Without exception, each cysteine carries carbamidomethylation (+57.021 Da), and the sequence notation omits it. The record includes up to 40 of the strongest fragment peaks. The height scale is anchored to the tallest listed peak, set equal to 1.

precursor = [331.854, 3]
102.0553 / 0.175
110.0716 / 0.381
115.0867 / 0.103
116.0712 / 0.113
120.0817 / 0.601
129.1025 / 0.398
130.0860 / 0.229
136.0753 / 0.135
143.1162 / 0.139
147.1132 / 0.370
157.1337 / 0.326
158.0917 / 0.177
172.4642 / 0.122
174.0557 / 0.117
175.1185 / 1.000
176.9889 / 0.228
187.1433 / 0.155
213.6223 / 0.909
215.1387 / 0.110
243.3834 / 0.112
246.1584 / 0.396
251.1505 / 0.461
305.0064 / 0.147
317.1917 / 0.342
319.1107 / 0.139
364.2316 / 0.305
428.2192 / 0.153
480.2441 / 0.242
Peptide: LHLPSEAAR (very strong)
Modified residues: none | Calculated monoisotopic mass: 992.5403 Da | Cleavages seen: 5 of 8 | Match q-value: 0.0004 | Source protein: Phenylalanine--tRNA ligase beta subunit (pheT, P9WFU1) | Organism: Mycobacterium tuberculosis | Measured neutral mass: 992.540 Da
Peaks accounted for:
175.1185: y1
251.1505: b2
246.1584: y2
110.0716: immonium H
317.1917: y3
364.2316: b3
158.0917: y1-NH3
102.0553: immonium E
428.2192: y4-H2O

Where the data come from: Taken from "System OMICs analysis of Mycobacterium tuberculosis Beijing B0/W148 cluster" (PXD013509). Species of origin: Mycobacterium tuberculosis. Sample details: material: cells; medium: Middlebrook 7H9 with OADC; extract: whole-cell lysate, in-gel trypsin digest. Protein cleavage by trypsin. Instrument used: Q Exactive.